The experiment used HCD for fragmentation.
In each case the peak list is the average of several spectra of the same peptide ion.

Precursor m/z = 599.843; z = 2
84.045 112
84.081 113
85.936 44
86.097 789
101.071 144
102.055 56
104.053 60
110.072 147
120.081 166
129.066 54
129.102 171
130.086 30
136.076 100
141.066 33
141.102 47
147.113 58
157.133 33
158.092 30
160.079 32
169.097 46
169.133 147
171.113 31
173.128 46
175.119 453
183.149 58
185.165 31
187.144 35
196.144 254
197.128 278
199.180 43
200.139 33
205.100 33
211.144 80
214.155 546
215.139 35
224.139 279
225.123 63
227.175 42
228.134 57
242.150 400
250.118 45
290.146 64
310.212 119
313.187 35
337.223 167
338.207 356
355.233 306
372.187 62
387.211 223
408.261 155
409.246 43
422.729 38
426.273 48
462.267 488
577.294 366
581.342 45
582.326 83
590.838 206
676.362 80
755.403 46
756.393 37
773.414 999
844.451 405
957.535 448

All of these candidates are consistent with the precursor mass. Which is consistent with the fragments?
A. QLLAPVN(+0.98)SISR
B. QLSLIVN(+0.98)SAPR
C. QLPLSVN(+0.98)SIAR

The peptide is QLLAPVN(+0.98)SISR (A). Looking at matched b and y ions, we get 12 for A, 3 for B and 3 for C.

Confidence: confident, 99%
Peak annotations:
- immonium Q-NH3, 84.045
- immonium L/I, 86.097
- a1+, 101.071
- int AP-CO, 141.102
- y1-NH3+, 158.092
- int AP, 169.097
- int PV-CO, 169.133
- y1+, 175.119
- int PV, 197.128
- int LL-CO, 199.180
- a2+, 214.155
- b2-H2O+, 224.139
- b2-NH3+, 225.123
- int LL, 227.175
- b2+, 242.150
- b3-H2O+, 337.223
- b3-NH3+, 338.207
- b3+, 355.233
- y7++, 387.211
- b4-H2O+, 408.261
- b4-NH3+, 409.246
- y8++, 422.729
- b4+, 426.273
- y4+, 462.267
- y5+, 577.294
- p-H2O++, 590.838
- y6+, 676.362
- y7-H2O+, 755.403
- y7-NH3+, 756.393
- y7+, 773.414
- y8+, 844.451
- y9+, 957.535